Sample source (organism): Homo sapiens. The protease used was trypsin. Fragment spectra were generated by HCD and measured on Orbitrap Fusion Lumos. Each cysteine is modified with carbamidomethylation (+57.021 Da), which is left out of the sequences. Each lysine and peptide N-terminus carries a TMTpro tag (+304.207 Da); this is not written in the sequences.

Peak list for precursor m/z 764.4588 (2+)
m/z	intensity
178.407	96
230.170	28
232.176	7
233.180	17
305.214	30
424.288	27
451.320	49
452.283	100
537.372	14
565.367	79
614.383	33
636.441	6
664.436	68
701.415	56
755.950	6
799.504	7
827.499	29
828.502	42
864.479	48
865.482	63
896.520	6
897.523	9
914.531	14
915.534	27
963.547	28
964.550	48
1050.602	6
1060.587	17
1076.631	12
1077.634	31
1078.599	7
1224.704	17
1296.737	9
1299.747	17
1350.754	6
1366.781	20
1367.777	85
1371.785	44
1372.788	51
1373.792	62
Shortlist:
- FIVYSYK 0.99
PTMs: only the fixed ones; Elemental formula: C63[13C]14H116N10[15N]4O17; Calculated monoisotopic mass: 1526.8994 Da; Bond coverage: 6 of 6; Source protein: Glia maturation factor beta (GMFB, P60983); Position in protein: 68-74; Protein's organism: Homo sapiens; Residues whose order the peaks leave open: none
Fragment ions:
178.407	96	n/a
230.170	28	n/a
232.176	7	n/a
233.180	17	n/a
305.214	30	tag ion
424.288	27	a1
451.320	49	y1
452.283	100	b1
537.372	14	a2
565.367	79	b2
614.383	33	y2
636.441	6	a3
664.436	68	b3
701.415	56	y3
755.950	6	p-NH3²⁺
799.504	7	a4
827.499	29	b4
828.502	42	n/a
864.479	48	y4
865.482	63	n/a
896.520	6	b5-H2O
897.523	9	n/a
914.531	14	b5
915.534	27	n/a
963.547	28	y5
964.550	48	n/a
1050.602	6	n/a
1060.587	17	n/a
1076.631	12	y6
1077.634	31	n/a
1078.599	7	n/a
1224.704	17	n/a
1296.737	9	n/a
1299.747	17	n/a
1350.754	6	n/a
1366.781	20	n/a
1367.777	85	n/a
1371.785	44	n/a
1372.788	51	n/a
1373.792	62	n/a